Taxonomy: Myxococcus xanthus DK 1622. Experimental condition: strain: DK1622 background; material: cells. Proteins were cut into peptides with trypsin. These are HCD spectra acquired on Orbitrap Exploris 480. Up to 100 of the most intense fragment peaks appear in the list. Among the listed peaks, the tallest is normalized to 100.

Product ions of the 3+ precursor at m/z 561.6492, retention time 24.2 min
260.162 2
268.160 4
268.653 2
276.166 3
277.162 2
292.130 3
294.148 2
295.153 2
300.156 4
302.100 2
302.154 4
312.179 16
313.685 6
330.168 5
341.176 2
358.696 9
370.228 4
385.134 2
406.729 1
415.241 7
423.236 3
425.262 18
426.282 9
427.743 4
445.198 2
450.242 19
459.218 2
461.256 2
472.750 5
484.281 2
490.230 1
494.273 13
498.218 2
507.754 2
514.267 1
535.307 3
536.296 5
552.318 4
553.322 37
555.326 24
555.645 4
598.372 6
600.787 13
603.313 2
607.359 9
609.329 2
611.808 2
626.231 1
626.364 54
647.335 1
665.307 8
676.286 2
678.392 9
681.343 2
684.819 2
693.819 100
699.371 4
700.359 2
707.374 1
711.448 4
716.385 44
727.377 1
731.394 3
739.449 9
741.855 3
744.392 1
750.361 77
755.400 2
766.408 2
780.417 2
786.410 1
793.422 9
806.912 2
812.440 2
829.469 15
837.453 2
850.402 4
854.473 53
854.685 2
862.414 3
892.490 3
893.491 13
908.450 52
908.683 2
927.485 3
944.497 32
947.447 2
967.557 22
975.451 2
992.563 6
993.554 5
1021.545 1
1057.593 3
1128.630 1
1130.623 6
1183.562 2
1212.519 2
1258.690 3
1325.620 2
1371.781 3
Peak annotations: 312.179 (y2), 425.262 (y3), 553.322 (y4), 277.162 (y4++), 716.385 (y5), 358.696 (y5++), 829.469 (y6), 415.241 (y6++), 944.497 (y7), 472.750 (y7++), 1057.593 (y8), 1128.630 (y9), 707.374 (y12++), 426.282 (b4), 555.326 (b5), 626.364 (b6), 313.685 (b6++), 739.449 (b7), 370.228 (b7++), 854.473 (b8), 427.743 (b8++), 967.557 (b9), 484.281 (b9++), 1130.623 (b10), 1258.690 (b11), 1371.781 (b12), 295.153 (y2-NH3), 536.296 (y4-NH3), 268.653 (y4-NH3++), 812.440 (y6-NH3), 406.729 (y6-NH3++), 755.400 (y13-NH3++), 609.329 (b6-NH3), 837.453 (b8-NH3), 598.372 (a6), 711.448 (a7), 555.645 (parent-H2O+++), 292.130 (int(YQ)), 300.156 (int(VEA))
ID: RLGVEAIDLYQIHR
Estimated probability: 99%
Molecular formula: C75H123N23O21
Intensity explained: 49%
Bond coverage: 10 of 13
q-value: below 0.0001
Source protein: Oxidoreductase, aldo/keto reductase family (MXAN_4003, Q1D590)
Precursor neutral mass: 1681.926 Da